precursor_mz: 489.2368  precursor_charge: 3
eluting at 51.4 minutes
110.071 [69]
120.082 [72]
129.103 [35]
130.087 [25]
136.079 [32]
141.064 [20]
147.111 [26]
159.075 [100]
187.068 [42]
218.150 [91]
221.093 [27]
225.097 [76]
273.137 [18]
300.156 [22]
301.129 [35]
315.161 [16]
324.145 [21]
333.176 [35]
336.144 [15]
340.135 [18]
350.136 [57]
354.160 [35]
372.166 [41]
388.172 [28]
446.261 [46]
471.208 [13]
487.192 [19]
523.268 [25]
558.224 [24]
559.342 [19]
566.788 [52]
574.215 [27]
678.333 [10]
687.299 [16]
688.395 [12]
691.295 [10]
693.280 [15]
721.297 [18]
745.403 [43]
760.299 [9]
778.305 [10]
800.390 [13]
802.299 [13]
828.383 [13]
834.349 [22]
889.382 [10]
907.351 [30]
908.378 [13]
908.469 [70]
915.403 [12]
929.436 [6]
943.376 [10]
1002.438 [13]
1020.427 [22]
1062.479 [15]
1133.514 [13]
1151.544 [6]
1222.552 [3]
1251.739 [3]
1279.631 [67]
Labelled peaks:
147.11 → y1
218.15 → y2
333.18 → y3
446.26 → y4
559.34 → y5
688.40 → y6
745.40 → y7
908.47 → y8
523.27 → y9++
566.79 → y10++
1279.63 → y11
187.07 → b2
558.22 → b5
721.30 → b6
778.31 → b7
907.35 → b8
1020.43 → b9
1133.51 → b10
129.10 → y1-H2O
130.09 → y1-NH3
315.16 → y3-H2O
760.30 → b7-H2O
1002.44 → b9-H2O
159.08 → a2
221.09 → int(YG)
225.10 → int(SH)
300.16 → int(GEI)
301.13 → int(HY)
350.14 → int(YGE)
372.17 → int(FSH)
487.19 → int(HYGE)
110.07 → imm H
120.08 → imm F
ID: DAFSHYGEIIDAK
Match confidence: near certain, 99%
Share of listed intensity explained: 75%
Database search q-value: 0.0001
Order taken from the database: D1-A2

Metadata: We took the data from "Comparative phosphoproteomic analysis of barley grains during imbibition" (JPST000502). Digestion: trypsin. Mass spectrometer used: TripleTOF 5600.